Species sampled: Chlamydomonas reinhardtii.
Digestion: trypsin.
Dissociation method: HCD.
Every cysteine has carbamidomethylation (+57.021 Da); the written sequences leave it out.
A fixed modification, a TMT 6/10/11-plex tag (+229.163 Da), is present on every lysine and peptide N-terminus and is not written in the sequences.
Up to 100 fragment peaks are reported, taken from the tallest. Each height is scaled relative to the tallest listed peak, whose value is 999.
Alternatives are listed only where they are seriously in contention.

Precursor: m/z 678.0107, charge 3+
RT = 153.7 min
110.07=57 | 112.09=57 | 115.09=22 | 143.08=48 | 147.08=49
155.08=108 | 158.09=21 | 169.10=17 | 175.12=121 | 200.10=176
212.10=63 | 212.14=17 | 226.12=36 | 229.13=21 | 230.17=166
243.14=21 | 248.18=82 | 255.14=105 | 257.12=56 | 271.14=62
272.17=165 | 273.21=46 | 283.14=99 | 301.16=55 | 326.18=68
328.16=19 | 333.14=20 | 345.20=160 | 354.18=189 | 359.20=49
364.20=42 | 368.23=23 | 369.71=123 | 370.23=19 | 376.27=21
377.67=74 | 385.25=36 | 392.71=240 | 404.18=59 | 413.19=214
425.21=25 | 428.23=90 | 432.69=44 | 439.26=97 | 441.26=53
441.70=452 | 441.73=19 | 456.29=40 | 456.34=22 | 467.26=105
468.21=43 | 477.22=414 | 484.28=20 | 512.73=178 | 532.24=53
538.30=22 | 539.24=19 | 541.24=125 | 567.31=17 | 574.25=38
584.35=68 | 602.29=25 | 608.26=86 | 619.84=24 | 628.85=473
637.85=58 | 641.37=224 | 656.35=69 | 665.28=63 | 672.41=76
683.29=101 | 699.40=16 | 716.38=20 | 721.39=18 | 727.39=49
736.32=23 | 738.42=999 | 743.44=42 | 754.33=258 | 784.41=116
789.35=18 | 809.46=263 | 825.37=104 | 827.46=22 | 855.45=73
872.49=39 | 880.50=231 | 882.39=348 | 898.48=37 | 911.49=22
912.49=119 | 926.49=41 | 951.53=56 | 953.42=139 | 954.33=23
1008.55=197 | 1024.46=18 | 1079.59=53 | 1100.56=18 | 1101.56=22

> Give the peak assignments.
738.42 y8 | 882.39 b8 | 809.46 y9 | 754.33 b6 | 880.50 y10 | 641.37 y7 | 1008.55 y12 | 354.18 int(PGGAA) | 200.10 int(GAA) | 230.17 whole tag | 272.17 y2 | 953.42 b9 | 369.71 y8++ | 175.12 y1 | 784.41 b8-H3PO4 | 155.08 int(PG) | 255.14 y2-NH3 | 467.26 int(PGGAAL) | 825.37 b7 | 683.29 b5 | 283.14 int(APGG) | 439.26 y4-NH3 | 608.26 b4-H2O | 855.45 b9-H3PO4 | 656.35 b6-H3PO4 | 584.35 y6 | 212.10 int(PGG) | 665.28 b5-H2O | 271.14 int(AAGA) | 112.09 R-NH3 immonium | 951.53 y11 | 257.12 int(GAAG) | 441.26 b3-H3PO4 | 1079.59 y13 | 727.39 b7-H3PO4 | 143.08 int(AA) | 273.21 a1 | 926.49 b10-H3PO4 | 456.29 y4 | 385.25 y3 | 226.12 int(APG) | 736.32 b6-H2O | 368.23 y3-NH3 | 115.09 int(AA-CO) | 158.09 y1-NH3 | 370.23 b2-H3PO4 | 539.24 b3 | 721.39 y8-NH3 | 1024.46 b10 | 567.31 y14-NH3++ | 169.10 int(AP)

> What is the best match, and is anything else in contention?
1) AS[+79.9663]ASGAAGAAGAAAPGGAALPR (high)

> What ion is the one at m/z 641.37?
At m/z 641.37: y7, corresponding to the last 7 residues (GGAALPR), charge 1+.

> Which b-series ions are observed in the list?
b3, b5, b6, b7, b8, b9 and b10.

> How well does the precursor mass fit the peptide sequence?
Referenced to the computed m/z of 678.0107, the error is +0.1 ppm.

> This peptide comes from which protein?
Uncharacterized protein (CHLRE_11g482001v5, A0A2K3D8S7), residues 452 to 473.